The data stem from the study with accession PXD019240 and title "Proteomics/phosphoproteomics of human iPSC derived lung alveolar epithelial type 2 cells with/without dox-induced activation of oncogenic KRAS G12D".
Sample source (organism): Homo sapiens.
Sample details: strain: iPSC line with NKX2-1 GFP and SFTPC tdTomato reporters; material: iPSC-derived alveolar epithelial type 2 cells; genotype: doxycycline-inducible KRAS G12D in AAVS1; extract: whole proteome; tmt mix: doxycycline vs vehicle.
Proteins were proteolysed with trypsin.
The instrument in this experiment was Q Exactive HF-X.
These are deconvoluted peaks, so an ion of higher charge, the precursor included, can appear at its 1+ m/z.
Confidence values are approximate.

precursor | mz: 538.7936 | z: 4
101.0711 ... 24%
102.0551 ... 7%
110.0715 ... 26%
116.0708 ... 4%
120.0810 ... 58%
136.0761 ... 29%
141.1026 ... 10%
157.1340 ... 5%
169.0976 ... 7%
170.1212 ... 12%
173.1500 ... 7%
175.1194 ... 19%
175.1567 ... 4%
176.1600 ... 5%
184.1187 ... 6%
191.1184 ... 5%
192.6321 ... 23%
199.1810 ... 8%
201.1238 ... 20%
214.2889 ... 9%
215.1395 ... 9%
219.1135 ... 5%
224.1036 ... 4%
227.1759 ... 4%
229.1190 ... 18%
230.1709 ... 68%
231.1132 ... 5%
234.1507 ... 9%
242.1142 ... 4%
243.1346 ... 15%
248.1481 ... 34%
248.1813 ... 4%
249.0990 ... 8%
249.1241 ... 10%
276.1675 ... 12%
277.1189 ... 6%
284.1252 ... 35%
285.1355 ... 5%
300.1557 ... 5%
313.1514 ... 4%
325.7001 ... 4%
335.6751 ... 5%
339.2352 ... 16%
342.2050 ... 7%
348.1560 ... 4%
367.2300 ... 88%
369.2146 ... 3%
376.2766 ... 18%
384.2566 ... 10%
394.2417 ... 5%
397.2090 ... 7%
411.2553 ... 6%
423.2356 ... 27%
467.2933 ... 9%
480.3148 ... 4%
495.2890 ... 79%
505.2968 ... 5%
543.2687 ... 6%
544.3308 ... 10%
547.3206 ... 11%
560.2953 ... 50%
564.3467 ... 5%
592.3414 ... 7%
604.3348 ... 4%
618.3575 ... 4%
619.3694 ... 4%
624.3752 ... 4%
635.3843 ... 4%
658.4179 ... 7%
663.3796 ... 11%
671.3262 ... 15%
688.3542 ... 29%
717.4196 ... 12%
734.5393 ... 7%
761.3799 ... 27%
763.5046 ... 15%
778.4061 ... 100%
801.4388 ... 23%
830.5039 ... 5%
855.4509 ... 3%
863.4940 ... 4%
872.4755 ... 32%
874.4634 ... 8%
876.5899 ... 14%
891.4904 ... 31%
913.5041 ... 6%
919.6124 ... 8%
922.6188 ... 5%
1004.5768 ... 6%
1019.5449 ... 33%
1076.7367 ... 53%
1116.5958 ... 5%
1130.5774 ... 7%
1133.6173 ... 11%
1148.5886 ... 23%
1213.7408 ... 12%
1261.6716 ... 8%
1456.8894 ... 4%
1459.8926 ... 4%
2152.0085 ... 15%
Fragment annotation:
Imm-Q 101.0711
Imm-E 102.0551
Imm-H 110.0715
Imm-F 120.0810
internal PA-CO 141.1026
internal PA 169.0976
y1 175.1194
b1++ 184.1187
internal FA-CO 191.1184
internal LL-CO 199.1810
internal DL-CO 201.1238
internal LE-CO 215.1395
internal FA 219.1135
internal LL 227.1759
internal DL 229.1190
cleaved tag 230.1709
internal FT-H2O 231.1132
internal LE 243.1346
b2++ 248.1481
internal FT 249.1241
y2 276.1675
internal EF 277.1189
internal PAD 284.1252
internal HF 285.1355
internal ADL 300.1557
y5-H2O++ 335.6751
a1 339.2352
internal DLL 342.2050
internal EFA 348.1560
b1 367.2300
internal PADL 397.2090
y3 423.2356
a2 467.2933
b2 495.2890
y4-NH3 543.2687
y4 560.2953
a3 564.3467
b3 592.3414
a4 635.3843
b4 663.3796
y5-NH3 671.3262
y5 688.3542
b5-NH3 761.3799
b5 778.4061
y6 801.4388
y7-NH3 855.4509
a6 863.4940
y7 872.4755
b6-NH3 874.4634
b6 891.4904
b7 1004.5768
y8 1019.5449
b8-NH3 1116.5958
y9-H2O 1130.5774
b8 1133.6173
y9 1148.5886
y10 1261.6716
Best match: [TMT6plex]-HQPADLLEFALQHFTR, firm, 99%
Molecular formula: C96[13C]4H151N26[15N]O26 | Calculated monoisotopic mass: 2151.1428 Da | Error: +1.2 ppm | Bond coverage: 15 of 15 | Residues the ladder does not order: none